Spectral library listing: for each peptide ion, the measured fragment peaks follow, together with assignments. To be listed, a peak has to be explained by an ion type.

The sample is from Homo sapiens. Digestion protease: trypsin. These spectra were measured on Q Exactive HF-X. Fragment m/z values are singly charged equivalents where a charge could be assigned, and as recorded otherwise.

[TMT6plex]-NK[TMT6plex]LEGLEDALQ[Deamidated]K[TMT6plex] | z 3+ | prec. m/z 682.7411
1357.7760   100 b8,
230.1700   61 cleaved tag,
376.2753   43 y1,
943.6010   37 b4,
1428.8130   35 b9,
1000.6218   35 b5,
689.4409   33 y4,
1085.7112   31 a6,
505.3193   27 y2,
1242.7487   23 b7,
618.4044   16 y3,
1113.7054   16 b6,
804.4683   16 y5,
933.5115   13 y6,
1541.8972   13 b10,
814.5558   12 b3,
915.6061   12 a4,
1103.6168   12 y8,
786.5613   11 a3,
1652.9427   11 b11-H2O,
701.4706   11 b2,
1670.9385   10 b11,
1214.7546   8 a7,
344.2148   7 b1
Confidence: 0.99

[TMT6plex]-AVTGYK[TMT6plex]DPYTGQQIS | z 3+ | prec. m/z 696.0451
1193.6917   100 b7,
1453.8083   27 b9,
230.1698   26 cleaved tag,
1425.8134   16 a9,
1078.6663   15 b6,
1290.7451   12 b8,
1611.8761   12 b11,
136.0755   7 immonium Y,
101.0708   7 immonium Q,
1554.8523   6 b10,
301.2069   6 b1,
1536.8477   5 b10-H2O,
558.3453   4 b4,
400.2749   4 b2
Confidence: 0.99

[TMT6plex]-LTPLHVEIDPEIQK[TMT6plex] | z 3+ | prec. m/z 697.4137
110.0712   100 immonium H,
654.4390   85 b4,
791.4977   77 b5,
843.5139   50 y5,
230.1700   32 cleaved tag,
1019.6089   30 b7,
376.2755   29 y1,
504.3344   22 y2,
617.4183   17 y3,
444.3018   17 b2,
890.5659   17 b6,
626.4438   15 a4,
763.5025   15 a5,
227.1025   11 int PE,
1247.7191   11 b9,
343.2540   8 b1,
958.5393   7 y6,
229.1183   6 int VE,
746.4617   6 y4,
199.1076   4 int TP,
487.3079   4 y2-NH3,
342.1292   4 int DPE,
237.1346   4 int HV,
209.1396   4 int HV-CO,
201.1233   4 int VE-CO,
862.5712   3 a6,
1200.6678   3 y8,
541.3549   3 b3
Confidence: 0.99

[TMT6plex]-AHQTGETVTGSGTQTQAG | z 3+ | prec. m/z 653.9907
1053.5529   100 b8,
101.0708   98 immonium Q,
230.1134   84 int QT,
1355.6750   75 b12,
853.4349   70 b6,
954.4832   66 b7,
1154.5996   58 b9,
1438.7120   57 b13-H2O,
1211.6222   53 b10,
1298.6534   52 b11,
110.0712   49 immonium H,
212.1027   46 int QT-H2O,
1337.6631   45 b12-H2O,
1280.6392   41 b11-H2O,
1193.6101   41 b10-H2O,
1136.5878   40 b9-H2O,
230.1698   38 cleaved tag,
257.1241   36 y3-H2O,
1456.7207   33 b13,
1025.5566   30 a8,
147.0762   29 y2,
1035.5413   27 b8-H2O,
469.2416   19 b7-H2O^2 isotope,
468.7394   16 b7-H2O^2,
258.1084   16 y3-NH3
Confidence: 0.99

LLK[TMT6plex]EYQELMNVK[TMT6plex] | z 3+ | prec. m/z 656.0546
230.1702   100 cleaved tag,
376.2756   84 y1,
589.3889   75 y3,
720.4296   61 y4,
136.0756   57 immonium Y,
104.0527   54 immonium M,
475.3455   37 y2,
102.0548   35 immonium E,
713.4775   34 b4,
584.4354   26 b3,
101.0708   23 immonium Q
Confidence: 0.99